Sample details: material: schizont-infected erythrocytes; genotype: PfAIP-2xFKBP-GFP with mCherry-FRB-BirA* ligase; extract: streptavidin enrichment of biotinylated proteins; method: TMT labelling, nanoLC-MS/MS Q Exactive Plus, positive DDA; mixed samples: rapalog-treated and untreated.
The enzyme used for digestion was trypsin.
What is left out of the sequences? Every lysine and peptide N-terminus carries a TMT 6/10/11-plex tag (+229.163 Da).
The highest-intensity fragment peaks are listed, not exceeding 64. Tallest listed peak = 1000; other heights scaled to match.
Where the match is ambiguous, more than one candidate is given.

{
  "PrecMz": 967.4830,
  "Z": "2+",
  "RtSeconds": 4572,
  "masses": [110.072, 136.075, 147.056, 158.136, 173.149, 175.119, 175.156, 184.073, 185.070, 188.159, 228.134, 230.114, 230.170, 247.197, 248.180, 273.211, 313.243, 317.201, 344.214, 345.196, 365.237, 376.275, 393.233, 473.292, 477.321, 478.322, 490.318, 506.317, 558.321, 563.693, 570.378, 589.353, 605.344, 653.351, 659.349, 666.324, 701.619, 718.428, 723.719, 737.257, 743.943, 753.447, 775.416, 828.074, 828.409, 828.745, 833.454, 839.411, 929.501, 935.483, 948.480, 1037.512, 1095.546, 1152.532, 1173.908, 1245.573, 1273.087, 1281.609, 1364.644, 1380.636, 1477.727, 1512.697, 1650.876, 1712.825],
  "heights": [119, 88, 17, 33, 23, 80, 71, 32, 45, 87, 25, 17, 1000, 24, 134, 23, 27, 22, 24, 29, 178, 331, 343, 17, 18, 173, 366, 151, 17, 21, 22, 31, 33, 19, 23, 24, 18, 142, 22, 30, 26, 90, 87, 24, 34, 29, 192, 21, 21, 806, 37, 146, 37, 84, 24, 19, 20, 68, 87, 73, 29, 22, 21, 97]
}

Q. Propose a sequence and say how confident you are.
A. YIM(ox)GEFN(deam)DLDNK
Posterior probability: 99%
Other contenders: n/a

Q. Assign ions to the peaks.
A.
230.170: cleaved tag
935.483: parent-CH4SO++
490.318: y2+
393.233: b1+
376.275: y1+
833.454: y5+
365.237: a1+
478.322: a2+
506.317: b2+
1037.512: b7-CH4SO+
718.428: y4+
136.075: Y immonium
775.416: b5-CH4SO+
1364.644: y10-CH4SO+
1152.532: b8-CH4SO+
1281.609: y9+
1095.546: y7+
948.480: y6+
605.344: y3+
589.353: b3-CH4SO+
1477.727: y11-CH4SO+
839.411: b5+
653.351: b3+
473.292: y2-NH3+

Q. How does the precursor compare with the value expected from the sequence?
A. The error is -1.6 ppm, given a calculated m/z of 967.4845.